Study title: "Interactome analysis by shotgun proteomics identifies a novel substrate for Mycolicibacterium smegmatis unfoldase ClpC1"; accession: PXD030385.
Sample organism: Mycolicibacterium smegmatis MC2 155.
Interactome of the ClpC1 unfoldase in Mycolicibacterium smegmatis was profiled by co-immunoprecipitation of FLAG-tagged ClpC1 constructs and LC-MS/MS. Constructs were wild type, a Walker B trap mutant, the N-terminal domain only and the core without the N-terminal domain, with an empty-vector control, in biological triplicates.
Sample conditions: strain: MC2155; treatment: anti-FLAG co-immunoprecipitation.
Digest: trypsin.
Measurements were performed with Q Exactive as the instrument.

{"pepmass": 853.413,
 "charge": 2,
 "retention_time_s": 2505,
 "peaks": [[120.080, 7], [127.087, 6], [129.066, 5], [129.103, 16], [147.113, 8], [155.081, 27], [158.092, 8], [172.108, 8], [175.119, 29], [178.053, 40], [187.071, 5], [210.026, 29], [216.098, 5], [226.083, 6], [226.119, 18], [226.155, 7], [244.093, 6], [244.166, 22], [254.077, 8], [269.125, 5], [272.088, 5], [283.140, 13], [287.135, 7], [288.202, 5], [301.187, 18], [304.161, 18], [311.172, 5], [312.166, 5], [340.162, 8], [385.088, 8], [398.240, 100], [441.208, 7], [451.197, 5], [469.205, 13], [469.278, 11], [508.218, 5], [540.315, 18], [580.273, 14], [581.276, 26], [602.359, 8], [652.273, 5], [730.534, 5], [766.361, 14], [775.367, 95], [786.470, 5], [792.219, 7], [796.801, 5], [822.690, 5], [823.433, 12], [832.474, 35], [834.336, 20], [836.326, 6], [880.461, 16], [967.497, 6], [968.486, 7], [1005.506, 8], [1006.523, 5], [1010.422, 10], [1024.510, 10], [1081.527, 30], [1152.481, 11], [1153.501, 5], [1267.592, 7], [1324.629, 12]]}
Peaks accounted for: 127.087 PG-CO internal; 129.066 GA internal; 129.103 a(2); 147.113 y(1); 155.081 PG internal; 187.071 GE internal; 226.083 GGE-H2O internal; 226.119 PGA internal; 226.155 a(3); 244.093 GGE internal; 244.166 y(2); 283.140 PGAG internal; 301.187 y(3); 311.172 b(4); 340.162 PGAGG internal; 398.240 y(4); 469.205 PGAGGE internal; 469.278 y(5); 540.315 y(6); 766.361 y(19)-H2O++; 775.367 y(19)++; 823.433 y(9); 880.461 y(10); 1024.510 y(12); 1081.527 y(13); 1267.592 y(15); 1324.629 y(16)
Peptide candidates:
1. GVPGAGGEGGSGPADAAPGPK (99%)
Modified residues: none
Formula: C71H112N22O27
Calculated mass: 1704.8067 Da
Intensity explained: 56%
Bonds covered: 14 of 20
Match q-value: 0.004
Protein: NAD-dependent epimerase/dehydratase (MSMEI_0922, I7FXC1)
Residues the ladder does not order: G1-V2, P3-G4, G7-E8, G10-S11, P13-D15